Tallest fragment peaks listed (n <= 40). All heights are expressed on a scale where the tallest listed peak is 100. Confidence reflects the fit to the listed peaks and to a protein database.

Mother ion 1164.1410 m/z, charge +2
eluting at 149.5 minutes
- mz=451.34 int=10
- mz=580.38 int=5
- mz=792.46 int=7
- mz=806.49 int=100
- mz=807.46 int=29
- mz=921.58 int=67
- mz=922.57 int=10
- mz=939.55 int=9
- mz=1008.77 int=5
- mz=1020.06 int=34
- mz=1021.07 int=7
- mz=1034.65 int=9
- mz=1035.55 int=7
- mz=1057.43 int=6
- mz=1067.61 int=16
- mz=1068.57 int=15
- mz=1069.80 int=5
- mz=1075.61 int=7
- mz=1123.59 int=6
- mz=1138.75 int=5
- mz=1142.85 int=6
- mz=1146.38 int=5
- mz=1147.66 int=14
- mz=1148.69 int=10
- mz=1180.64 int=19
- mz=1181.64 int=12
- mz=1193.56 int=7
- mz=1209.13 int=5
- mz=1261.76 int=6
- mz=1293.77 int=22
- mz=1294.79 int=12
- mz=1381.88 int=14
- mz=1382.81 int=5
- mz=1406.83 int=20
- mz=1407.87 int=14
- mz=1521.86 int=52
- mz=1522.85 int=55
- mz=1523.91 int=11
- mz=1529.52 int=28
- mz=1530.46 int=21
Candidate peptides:
  (+304.21)-VEQMFQILLDPEEK(+304.21) (0.99)
Modified residues: a TMTpro tag on the N-terminus and a TMTpro tag on K14
Theoretical neutral mass: 2326.2740 Da
Precursor mass error: -2.8 ppm
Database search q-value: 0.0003
Protein match: Protein unc-45 homolog A (UNC45A, Q9H3U1)
Location: 153-166
Taxon: Homo sapiens
Neutral mass: 2326.267 Da
Residues whose order the peaks leave open: V1-M4, P11-E12
Peaks accounted for: 451.34: y1; 580.38: y2; 792.46: b4; 806.49: y4; 807.46: y4 M+1; 921.58: y5; 939.55: b5; 1034.65: y6; 1035.55: y6 M+1; 1067.61: b6; 1147.66: y7; 1148.69: y7 M+1; 1180.64: b7; 1181.64: b7 M+1; 1293.77: b8; 1294.79: b8 M+1; 1406.83: b9; 1407.87: b9 M+1; 1521.86: b10; 1522.85: b10 M+1

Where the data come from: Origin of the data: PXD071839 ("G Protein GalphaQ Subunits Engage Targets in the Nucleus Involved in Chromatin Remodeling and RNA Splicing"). The material is from Homo sapiens. Sample conditions: strain: HEK293A; material: cells; extract: streptavidin pulldown of biotinylated proteins; multiplexed conditions: Galphaq(Q209L)-TurboID, Galphaq(wild type)-TurboID, TurboID-CaaX control. Peptides were produced with trypsin as the protease. Recorded with CID fragmentation (instrument: Orbitrap Fusion). Fragment m/z values are accurate only to about 0.5.